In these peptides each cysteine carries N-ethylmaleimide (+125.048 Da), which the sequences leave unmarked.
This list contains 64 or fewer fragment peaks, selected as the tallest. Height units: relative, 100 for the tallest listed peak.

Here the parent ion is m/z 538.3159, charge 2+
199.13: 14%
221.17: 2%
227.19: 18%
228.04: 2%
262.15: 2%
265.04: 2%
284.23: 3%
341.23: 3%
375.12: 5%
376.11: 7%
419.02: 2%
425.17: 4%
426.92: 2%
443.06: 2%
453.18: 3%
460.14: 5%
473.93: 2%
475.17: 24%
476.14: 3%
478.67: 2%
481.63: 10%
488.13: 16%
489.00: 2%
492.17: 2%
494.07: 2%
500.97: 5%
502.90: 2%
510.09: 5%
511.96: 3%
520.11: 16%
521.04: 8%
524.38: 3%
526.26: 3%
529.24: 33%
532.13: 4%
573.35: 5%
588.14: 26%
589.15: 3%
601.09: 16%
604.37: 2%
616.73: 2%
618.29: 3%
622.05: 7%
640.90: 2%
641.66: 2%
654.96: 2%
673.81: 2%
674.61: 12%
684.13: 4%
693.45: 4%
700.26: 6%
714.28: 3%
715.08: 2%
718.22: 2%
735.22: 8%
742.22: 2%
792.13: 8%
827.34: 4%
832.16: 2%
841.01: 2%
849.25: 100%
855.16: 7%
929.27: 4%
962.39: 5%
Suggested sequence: ILGGFIVNSR
Match probability: 99%
Mods: none; Elemental formula: C49H82N14O13; Theoretical neutral mass: 1074.6186 Da; Precursor mass error: -1.2 ppm; Intensity explained: 64%; Bonds covered: 6 of 9; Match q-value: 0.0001; Observed mass: 1074.617 Da; Order not fixed by the main ion series: N8-R10
Fragment ions: 376.11 (y3); 475.17 (y4); 588.14 (y5); 735.22 (y6); 849.25 (y8); 425.17 (y8++); 962.39 (y9); 481.63 (y9++); 227.19 (b2); 488.13 (b5); 601.09 (b6); 700.26 (b7); 199.13 (a2); 460.14 (a5); 529.24 (prec-H2O++); 476.14 (y4 isotope); 489.00 (b5 isotope); 589.15 (y5 isotope)

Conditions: Proteins were digested with trypsin. Mass spectrometer Orbitrap Fusion Lumos, fragmentation CID. Expect fragment mass errors of up to 0.5 m/z.